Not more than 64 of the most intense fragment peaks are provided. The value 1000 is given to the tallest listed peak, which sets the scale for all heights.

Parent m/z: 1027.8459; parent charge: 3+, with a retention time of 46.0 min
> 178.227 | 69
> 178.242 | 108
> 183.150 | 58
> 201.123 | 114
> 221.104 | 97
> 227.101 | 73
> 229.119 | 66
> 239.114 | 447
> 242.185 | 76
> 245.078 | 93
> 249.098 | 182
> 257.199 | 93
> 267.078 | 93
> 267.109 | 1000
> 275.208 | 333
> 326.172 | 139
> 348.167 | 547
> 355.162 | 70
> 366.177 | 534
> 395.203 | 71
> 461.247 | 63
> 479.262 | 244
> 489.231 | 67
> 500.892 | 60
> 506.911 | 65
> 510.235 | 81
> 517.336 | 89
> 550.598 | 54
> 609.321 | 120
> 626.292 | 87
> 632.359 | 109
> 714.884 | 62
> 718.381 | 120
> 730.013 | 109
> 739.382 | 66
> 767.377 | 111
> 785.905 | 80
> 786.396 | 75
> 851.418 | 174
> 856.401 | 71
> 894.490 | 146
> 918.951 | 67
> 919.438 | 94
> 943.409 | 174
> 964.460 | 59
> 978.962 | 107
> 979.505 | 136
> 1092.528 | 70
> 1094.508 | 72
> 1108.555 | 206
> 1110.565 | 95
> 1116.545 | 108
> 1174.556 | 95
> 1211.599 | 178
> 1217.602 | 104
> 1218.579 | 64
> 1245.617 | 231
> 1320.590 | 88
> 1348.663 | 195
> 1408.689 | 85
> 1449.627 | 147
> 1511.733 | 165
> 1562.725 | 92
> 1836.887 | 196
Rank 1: HEVLKEN[+0.9840]GVTHPIDYHTTDYVDEIKK
Probability: 95%
Could also be: none
Modifications: deamidation on N7 | Explained intensity: 69% | Bond coverage: 14 of 25 | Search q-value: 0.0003 | Stretches of unproven order: H1-E2, K5-N7, G8-T10, P12-D14, T18-D19, Y20-V21, E23-I24
Fragment annotation: y2 = 275.208, y4 = 517.336, y5 = 632.359, y7 = 894.490, y9 = 1110.565, y10 = 1211.599, y11 = 1348.663, y12 = 1511.733, y15 = 1836.887, y15^2 = 918.951, b2 = 267.109, b3 = 366.177, b4 = 479.262, b7 = 851.418, b10 = 1108.555, b11 = 1245.617, b14^2 = 785.905, b19^2 = 1094.508, y16-NH3^2 = 978.962, b2-H2O = 249.098, b3-H2O = 348.167, b4-H2O = 461.247, b6-H2O = 718.381, a2 = 239.114, int. VT = 201.123, int. EV = 229.119, int. LK = 242.185, int. EN[+0.9840] = 245.078, int. PID = 326.172, int. GVTH = 395.203, int. PIDY = 489.231, int. PIDYH = 626.292

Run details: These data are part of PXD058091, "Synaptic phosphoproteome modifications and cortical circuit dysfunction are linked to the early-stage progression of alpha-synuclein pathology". Species of origin: Mus musculus. The sample: strain: C57; material: sensorimotor cortex homogenate; treatment: alpha-synuclein preformed fibrils; time: 3 months post-injection; extract: phosphopeptide enrichment (PolyMAC). Cleaved with trypsin. The peptide ions were fragmented by HCD; the mass spectrometer was Orbitrap Fusion Lumos.